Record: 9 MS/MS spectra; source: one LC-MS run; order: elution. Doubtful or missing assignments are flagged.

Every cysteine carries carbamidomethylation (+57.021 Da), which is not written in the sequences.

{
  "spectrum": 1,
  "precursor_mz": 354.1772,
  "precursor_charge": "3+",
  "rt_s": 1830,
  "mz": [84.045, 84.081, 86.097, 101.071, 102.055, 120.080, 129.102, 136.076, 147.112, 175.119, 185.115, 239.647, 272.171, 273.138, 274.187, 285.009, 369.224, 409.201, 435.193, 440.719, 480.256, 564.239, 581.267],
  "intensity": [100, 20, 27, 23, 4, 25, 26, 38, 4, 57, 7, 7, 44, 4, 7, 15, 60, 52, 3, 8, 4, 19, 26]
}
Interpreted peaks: y(1) +R (175.119) | y(2) +P (272.171) | y(3) +P (369.224) | y(3)(2+) (185.115) | b(3) +YRD (435.193) | b(4) +E (564.239) | y(4)-NH3 (480.256) | y(7)-NH3(2+) (440.719) | imm E-H2O (84.045) | imm Q (101.071) | imm E (102.055) | imm Y (136.076)
What it could be:
  YRDEQPPR, near certain, 99%
Order not shown by the fragments: Y1-D3

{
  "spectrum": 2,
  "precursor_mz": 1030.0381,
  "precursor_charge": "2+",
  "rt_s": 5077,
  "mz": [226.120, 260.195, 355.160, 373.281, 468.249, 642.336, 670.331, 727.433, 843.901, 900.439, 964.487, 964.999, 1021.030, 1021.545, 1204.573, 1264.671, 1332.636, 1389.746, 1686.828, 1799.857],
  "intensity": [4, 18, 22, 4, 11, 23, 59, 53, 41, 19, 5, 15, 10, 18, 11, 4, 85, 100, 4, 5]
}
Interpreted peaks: y(2) +KI (260.195) | y(3) +L (373.281) | y(6) +PQE (727.433) | y(12) (1389.746) | b(7) (670.331) | b(12) (1204.573) | b(13) +Q (1332.636) | b(16)(2+) +PQE (843.901) | b(17) +L (1799.857) | b(17)(2+) (900.439) | b(18)(2+) +K (964.487) | a(7) (642.336) | p-H2O(2+) (1021.030) | int. PQE (355.160)
What it could be:
  VYAGAAHPHTAQQPQELKI, very likely, 90%
Order not shown by the fragments: V1-H7, P8-Q12, P14-E16

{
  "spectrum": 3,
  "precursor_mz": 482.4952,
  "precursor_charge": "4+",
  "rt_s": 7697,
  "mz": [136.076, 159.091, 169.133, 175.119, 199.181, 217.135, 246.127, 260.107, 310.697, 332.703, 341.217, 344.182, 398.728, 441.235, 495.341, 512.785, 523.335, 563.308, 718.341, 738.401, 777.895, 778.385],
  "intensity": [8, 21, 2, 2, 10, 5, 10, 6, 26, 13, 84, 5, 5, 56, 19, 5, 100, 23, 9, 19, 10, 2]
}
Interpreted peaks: y(1) +R (175.119) | y(5)(2+) (341.217) | y(6)(2+) +D (398.728) | y(8)(2+) +LD (512.785) | y(9)(2+) +T (563.308) | y(13)(2+) (777.895) | b(2) +VC (260.107) | y(5)-NH3(2+) (332.703) | imm W (159.091)
What it could be:
  VCIGEGWTLDDPRRPR, very likely, 90%
Order not shown by the fragments: V1-C2, G4-W7, L9-D10, P12-P15

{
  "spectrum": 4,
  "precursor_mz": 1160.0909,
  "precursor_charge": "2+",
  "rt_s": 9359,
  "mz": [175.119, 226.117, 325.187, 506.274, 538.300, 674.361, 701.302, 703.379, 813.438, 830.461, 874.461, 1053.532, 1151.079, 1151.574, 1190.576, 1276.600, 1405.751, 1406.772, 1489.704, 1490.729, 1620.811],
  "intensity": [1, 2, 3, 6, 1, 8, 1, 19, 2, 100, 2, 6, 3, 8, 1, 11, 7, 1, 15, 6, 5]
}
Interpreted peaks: y(1) +R (175.119) | y(4) +PFS (506.274) | y(7) +PAR (830.461) | y(12) (1405.751) | y(12)(2+) (703.379) | y(19)(2+) (1053.532) | b(5) (538.300) | b(11) (1190.576) | b(14) +LAD (1489.704) | y(7)-NH3 (813.438) | p-H2O(2+) (1151.079) | p-NH3(2+) (1151.574) | int. PQ (226.117) | int. PQV (325.187)
What it could be:
  VNPQVSSSDYLLADPARPFSR, very likely, 90%
Order not shown by the fragments: V1-N2, P3-V5, S6-D9, Y10-L11, L12-D14, P15-R17, P18-S20

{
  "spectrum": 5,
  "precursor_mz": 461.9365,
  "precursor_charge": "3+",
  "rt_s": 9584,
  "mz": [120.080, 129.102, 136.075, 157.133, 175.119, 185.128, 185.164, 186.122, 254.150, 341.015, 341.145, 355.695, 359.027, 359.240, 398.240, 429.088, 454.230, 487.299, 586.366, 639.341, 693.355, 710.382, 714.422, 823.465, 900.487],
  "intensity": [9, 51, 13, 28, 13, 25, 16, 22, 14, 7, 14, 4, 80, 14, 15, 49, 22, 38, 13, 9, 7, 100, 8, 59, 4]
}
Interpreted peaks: y(1) +R (175.119) | y(3) +AL (359.240) | y(4) +Q (487.299) | y(5) +V (586.366) | y(7) +GA (714.422) | y(9) +DA (900.487) | b(3)-H2O (254.150)
What it could be:
  GTLVLDAGAVQALR, very likely, 90%
Order not shown by the fragments: G1-L5, D6-A7, G8-A9, A12-L13

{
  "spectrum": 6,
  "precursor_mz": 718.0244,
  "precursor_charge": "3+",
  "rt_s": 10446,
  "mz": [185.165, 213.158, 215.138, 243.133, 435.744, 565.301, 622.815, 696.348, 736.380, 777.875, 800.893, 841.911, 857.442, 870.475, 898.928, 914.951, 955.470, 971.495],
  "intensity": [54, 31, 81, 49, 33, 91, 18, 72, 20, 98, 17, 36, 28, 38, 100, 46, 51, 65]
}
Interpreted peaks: y(10)(2+) (565.301) | y(11)(2+) +D (622.815) | y(12)(2+) +F (696.348) | y(13)(2+) +Y (777.875) | y(14)(2+) +Q (841.911) | y(15)(2+) +N (898.928) | y(16)(2+) +L (955.470) | b(2) +EL (243.133) | a(2) (215.138)
What it could be:
  ELLNQYFDTPERELSAAR, very likely, 90%
Order not shown by the fragments: E1-L2, T9-R18

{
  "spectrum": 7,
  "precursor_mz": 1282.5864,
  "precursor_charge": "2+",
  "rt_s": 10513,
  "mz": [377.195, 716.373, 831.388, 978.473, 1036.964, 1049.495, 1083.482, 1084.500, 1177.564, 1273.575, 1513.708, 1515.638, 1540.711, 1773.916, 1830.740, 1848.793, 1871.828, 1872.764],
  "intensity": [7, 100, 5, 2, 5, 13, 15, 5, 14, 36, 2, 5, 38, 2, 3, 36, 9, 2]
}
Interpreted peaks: y(3) +AMR (377.195) | y(6) +PIE (716.373) | y(7) +D (831.388) | y(8) +F (978.473) | y(9) +A (1049.495) | y(10) +Q (1177.564) | y(13) +PEH (1540.711) | y(16) +SDE (1871.828) | b(13) (1515.638) | b(16) +AFD (1848.793) | p-H2O(2+) (1273.575)
What it could be:
  ETVYSLSDEPEHQAFDPIEAMR, likely, 80%
  ETVYSLSDEPEHQAFDPLEAMR, long shot, 10%

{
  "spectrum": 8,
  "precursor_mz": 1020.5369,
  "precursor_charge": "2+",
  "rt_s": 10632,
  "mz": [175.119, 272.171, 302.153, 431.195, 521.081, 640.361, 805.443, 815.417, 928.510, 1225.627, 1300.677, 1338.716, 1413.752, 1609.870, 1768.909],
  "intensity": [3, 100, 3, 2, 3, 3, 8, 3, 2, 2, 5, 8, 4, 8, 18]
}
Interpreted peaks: y(1) +R (175.119) | y(2) +P (272.171) | y(7) (815.417) | y(8) +L (928.510) | y(11) +DEK (1300.677) | y(12) +I (1413.752) | y(14) +PV (1609.870) | y(14)(2+) (805.443) | b(3) +MGI (302.153) | b(4) +E (431.195) | b(16) (1768.909)
What it could be:
  MGIEPVIDEKLSVEIDPR, very likely, 90%
Order not shown by the fragments: M1-I3, P5-V6, D8-K10, S12-D16

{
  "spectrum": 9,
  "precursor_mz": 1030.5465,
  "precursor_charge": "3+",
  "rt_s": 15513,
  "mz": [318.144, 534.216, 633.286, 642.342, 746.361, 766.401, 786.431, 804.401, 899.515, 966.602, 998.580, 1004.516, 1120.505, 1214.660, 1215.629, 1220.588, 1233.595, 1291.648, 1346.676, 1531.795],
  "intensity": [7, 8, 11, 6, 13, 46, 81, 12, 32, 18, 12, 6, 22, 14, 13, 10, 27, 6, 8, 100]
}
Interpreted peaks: y(7) (786.431) | y(8) +L (899.515) | y(9) +V (998.580) | y(11) +SE (1214.660) | y(14) +PGY (1531.795) | y(14)(2+) (766.401) | b(6) (642.342) | b(10) (1120.505) | b(11) +I (1233.595) | b(12) +L (1346.676) | y(22)-H2O(2+) (1215.629) | int. PGY (318.144) | int. PGYSE (534.216) | int. PGYSEV (633.286)
What it could be:
  ISQEALTFDDILLVPGYSEVLPNEVSLK, very likely, 90%
Order not shown by the fragments: I1-L6, T7-D10, L13-V14, P15-Y17, S18-E19, P22-K28

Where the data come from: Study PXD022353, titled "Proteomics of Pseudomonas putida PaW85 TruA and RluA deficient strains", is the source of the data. The sample was prepared from Pseudomonas putida KT2440. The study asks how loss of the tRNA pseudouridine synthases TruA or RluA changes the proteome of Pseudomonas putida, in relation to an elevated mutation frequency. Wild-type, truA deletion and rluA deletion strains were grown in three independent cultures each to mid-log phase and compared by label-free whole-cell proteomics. The sample: strain: PaW85 (KT2440 isogenic); material: whole cells; genotype: wild type; medium: M9 glucose + casamino acids; time: mid-log phase. The enzyme used for digestion was trypsin. Mass spectrometer used: LTQ Orbitrap XL.